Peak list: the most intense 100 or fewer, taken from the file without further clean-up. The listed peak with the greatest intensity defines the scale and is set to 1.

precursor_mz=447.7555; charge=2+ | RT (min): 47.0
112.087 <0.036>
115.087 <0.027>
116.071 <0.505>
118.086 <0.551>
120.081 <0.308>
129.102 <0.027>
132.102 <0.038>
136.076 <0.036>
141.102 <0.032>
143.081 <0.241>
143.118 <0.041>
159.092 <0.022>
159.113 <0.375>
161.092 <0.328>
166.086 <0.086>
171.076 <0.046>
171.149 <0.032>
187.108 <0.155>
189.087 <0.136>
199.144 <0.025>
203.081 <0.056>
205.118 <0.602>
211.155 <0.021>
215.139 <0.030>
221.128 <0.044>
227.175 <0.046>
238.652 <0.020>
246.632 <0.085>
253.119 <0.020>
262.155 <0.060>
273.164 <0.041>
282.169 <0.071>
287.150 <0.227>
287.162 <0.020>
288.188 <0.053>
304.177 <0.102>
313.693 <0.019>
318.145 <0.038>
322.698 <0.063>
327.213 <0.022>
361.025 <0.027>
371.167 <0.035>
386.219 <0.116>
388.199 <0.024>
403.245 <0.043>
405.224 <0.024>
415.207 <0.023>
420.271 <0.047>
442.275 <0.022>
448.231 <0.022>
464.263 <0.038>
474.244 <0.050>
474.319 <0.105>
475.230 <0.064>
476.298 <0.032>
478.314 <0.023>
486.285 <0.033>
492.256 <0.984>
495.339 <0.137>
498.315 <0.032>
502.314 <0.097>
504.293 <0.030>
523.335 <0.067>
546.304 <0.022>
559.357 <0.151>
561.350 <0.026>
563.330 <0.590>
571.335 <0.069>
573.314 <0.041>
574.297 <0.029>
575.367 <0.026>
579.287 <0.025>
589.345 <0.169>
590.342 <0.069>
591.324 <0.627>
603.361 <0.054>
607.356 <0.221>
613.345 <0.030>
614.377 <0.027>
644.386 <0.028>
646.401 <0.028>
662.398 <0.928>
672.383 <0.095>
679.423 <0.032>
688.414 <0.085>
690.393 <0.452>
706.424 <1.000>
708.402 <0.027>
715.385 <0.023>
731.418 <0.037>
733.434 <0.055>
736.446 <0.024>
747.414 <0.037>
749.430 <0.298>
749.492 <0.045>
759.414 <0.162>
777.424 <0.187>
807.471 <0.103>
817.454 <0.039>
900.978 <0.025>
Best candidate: STFRVVSV (very strong, 99%)
Modified residues: none
Chemical formula: C40H67N11O12
Calculated mass: 893.4971 Da
Measured neutral mass: 893.496 Da
Matched peaks:
* 112.087 = R-NH3 immonium
* 118.086 = y1
* 120.081 = F immonium
* 161.092 = a2
* 171.076 = b2-H2O
* 171.149 = int. VV-CO
* 187.108 = y2-H2O
* 189.087 = b2
* 199.144 = int. VV
* 205.118 = y2
* 246.632 = b4++
* 287.162 = b5-H2O++
* 304.177 = int. FR
* 318.145 = b3-H2O
* 403.245 = int. FRV
* 405.224 = int. TFR
* 442.275 = int. RVVS
* 464.263 = a4
* 474.244 = b4-H2O
* 475.230 = b4-NH3
* 492.256 = b4
* 502.314 = int. FRVV
* 504.293 = int. TFRV
* 559.357 = y5
* 563.330 = a5
* 573.314 = b5-H2O
* 574.297 = b5-NH3
* 591.324 = b5
* 662.398 = a6
* 672.383 = b6-H2O
* 688.414 = y6-H2O
* 690.393 = b6
* 706.424 = y6
* 749.430 = a7
* 759.414 = b7-H2O
* 777.424 = b7
* 807.471 = y7

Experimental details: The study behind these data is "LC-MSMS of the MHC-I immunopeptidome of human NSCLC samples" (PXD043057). The sample material stems from Homo sapiens. Experimental condition: material: lung tumor tissue; clinical group: non-small cell lung carcinoma; extract: MHC class I immunoprecipitation (W6/32), eluted peptides. Was there a digestion step? No, the peptides were measured without protease treatment. The instrument in this experiment was orbitrap.